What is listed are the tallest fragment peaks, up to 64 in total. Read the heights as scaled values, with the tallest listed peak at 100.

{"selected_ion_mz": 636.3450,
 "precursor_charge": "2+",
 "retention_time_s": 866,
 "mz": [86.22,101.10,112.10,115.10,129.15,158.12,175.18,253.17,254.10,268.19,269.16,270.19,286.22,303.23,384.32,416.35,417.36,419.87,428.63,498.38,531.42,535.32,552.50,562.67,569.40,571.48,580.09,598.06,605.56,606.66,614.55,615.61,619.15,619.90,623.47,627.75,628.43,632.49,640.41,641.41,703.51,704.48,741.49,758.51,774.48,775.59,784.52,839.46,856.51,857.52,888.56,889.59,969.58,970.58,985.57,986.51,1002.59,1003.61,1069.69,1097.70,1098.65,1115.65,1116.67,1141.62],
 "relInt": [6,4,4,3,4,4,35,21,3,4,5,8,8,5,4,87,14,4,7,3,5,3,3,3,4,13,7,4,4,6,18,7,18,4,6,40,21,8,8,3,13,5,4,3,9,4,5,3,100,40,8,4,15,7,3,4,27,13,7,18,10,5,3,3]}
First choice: LRNNAATDIQR
Posterior probability: 0.99
Elemental formula: C51H90N20O18; Calculated mass: 1270.6742 Da; Mass error: +1.0 ppm; Share of listed intensity explained: 76%; Bond coverage: 9 of 10; Protein: Myosin H (TGME49_243250, A0A125YQD4); Location: 921-931; Species: Toxoplasma gondii; Observed mass: 1270.675 Da
Ions assigned: {"b(8)": 856.51, "y(3)": 416.35, "precursor-H2O^2": 627.75, "b(8) isotope": 857.52, "y(1)": 175.18, "y(9)": 1002.59, "b(2)-NH3": 253.17, "b(10)": 1097.70, "b(9)": 969.58, "y(3) isotope": 417.36, "y(6)": 703.51, "y(9) isotope": 1003.61, "b(10) isotope": 1098.65, "y(7)": 774.48, "y(5)": 632.49, "y(2)-NH3": 286.22, "b(2)": 270.19, "b(6)": 640.41, "y(8)": 888.56, "b(9) isotope": 970.58, "a(10)": 1069.69, "b(6)-NH3": 623.47, "y(4)": 531.42, "y(6) isotope": 704.48, "y(2)": 303.23, "b(3)": 384.32, "y(7) isotope": 775.59, "b(7)": 741.49, "y(1)-NH3": 158.12, "y(8) isotope": 889.59, "b(5)": 569.40, "b(4)": 498.38, "y(9)-NH3": 985.57, "b(6) isotope": 641.41, "y(10)-NH3": 1141.62, "b(8)-NH3": 839.46}

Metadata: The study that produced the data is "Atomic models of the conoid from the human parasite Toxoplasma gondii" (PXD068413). Derived from Toxoplasma gondii. Isolated conoid preparation run on 12% Bis-Tris SDS-PAGE, lanes cut into three sections and pooled, in-gel trypsin digestion; 2 h gradient on C18 CSH nanocolumn, Orbitrap Eclipse OT-IT-HCD. Digestion: trypsin. Instrument | Orbitrap Eclipse. MS2 resolution: low (0.5 m/z tolerance).